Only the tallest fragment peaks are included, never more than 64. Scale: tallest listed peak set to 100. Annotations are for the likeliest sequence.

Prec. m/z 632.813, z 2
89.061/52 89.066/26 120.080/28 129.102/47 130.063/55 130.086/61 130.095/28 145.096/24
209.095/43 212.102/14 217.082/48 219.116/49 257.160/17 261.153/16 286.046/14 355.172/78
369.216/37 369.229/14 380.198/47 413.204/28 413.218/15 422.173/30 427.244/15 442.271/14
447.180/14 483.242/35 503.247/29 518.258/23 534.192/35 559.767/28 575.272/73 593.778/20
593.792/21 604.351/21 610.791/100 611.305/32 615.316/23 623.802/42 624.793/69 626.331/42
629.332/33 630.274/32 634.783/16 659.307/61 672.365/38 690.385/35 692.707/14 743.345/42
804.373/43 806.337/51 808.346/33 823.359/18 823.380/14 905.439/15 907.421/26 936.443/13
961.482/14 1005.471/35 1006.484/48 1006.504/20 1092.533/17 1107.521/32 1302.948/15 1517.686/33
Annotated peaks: 261.153 -> y2, 823.359 -> y6, 936.443 -> y7, 518.258 -> y8 2+, 1092.533 -> y9, 129.102 -> y1-H2O, 130.086 -> y1-NH3, 806.337 -> y6-NH3, 212.102 -> b3-H2O, 145.096 -> a2, 623.802 -> p-H2O 2+
Candidates:
#1 ATGVLYDYVNK plus a sodium ion in place of a proton (+21.982 Da), site not determined [0.40]

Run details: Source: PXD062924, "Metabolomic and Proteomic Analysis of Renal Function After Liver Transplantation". The sample was sourced from Homo sapiens. Serum from liver transplant recipients with normal or impaired kidney function after transplantation, plus one patient whose kidney function recovered, was profiled by untargeted metabolomics and proteomics at 2 and 5 weeks post-transplant. The runs deposited here are repeated iterative MS/MS acquisitions of a pooled, albumin and immunoglobulin depleted serum digest used for peptide identification. Sample details: run type: pooled QC; method: iterative MS/MS, 4 µl injection, HSA/immunoglobulin depleted. The enzyme used for digestion was trypsin. MS/MS fragmentation: CID.